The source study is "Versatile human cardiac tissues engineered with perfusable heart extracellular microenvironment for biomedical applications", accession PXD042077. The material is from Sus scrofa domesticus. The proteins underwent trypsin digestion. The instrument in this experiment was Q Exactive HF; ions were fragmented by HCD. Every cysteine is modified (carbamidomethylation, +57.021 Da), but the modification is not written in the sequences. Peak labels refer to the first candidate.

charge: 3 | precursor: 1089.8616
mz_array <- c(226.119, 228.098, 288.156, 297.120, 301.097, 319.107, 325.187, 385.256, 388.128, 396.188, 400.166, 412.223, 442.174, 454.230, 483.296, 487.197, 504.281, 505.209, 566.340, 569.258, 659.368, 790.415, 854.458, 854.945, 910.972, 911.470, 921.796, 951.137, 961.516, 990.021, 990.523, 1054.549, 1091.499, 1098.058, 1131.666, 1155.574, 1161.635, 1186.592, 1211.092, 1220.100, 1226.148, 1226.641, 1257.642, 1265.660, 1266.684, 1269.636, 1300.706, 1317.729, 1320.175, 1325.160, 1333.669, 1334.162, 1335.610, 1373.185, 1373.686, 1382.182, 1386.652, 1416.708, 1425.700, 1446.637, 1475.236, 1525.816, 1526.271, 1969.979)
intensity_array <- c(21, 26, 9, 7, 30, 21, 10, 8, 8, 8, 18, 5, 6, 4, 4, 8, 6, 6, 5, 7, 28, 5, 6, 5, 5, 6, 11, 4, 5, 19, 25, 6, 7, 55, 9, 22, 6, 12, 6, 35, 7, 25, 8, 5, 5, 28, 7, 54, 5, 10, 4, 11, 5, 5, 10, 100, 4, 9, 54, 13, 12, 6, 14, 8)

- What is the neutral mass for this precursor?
  M = (m/z − 1.00728) × 3 = 3266.563 Da.

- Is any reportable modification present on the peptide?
  No, none to report.

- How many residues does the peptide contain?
  It has 30 residues.

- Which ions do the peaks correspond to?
  385.256 → y3 +PIR
1131.666 → y10
566.340 → y10++
1317.729 → y12 +GE
659.368 → y12++
790.415 → y14++ +FD
961.516 → y17++ +TIQ
990.021 → y18++ +G
1054.549 → y19++ +E
1098.058 → y20++ +S
1155.574 → y21++ +D
1220.100 → y22++ +E
1269.636 → y23++ +V
1333.669 → y24++ +Q
1382.182 → y25++ +P
1425.700 → y26++ +S
1475.236 → y27++ +V
319.107 → b3 +GCT
505.209 → b5 +VS
1300.706 → y12-NH3
1211.092 → y22-H2O++
1325.160 → y24-NH3++
1373.185 → y25-H2O++
1373.686 → y25-NH3++
1416.708 → y26-H2O++
301.097 → b3-H2O
400.166 → b4-H2O
487.197 → b5-H2O
226.119 → internal PQ
288.156 → internal TVS
325.187 → internal PQV
412.223 → internal VSPQ
454.230 → internal PQVE
569.258 → internal PQVED
990.523 → y18++ 13C
1334.162 → y24++ 13C

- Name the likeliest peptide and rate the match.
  {"GCTVSPQVEDSEGTIQFDGEGYALVSRPIR": "99%"}

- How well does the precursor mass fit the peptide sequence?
  Theoretical m/z = 1089.8577, thus error = +3.5 ppm.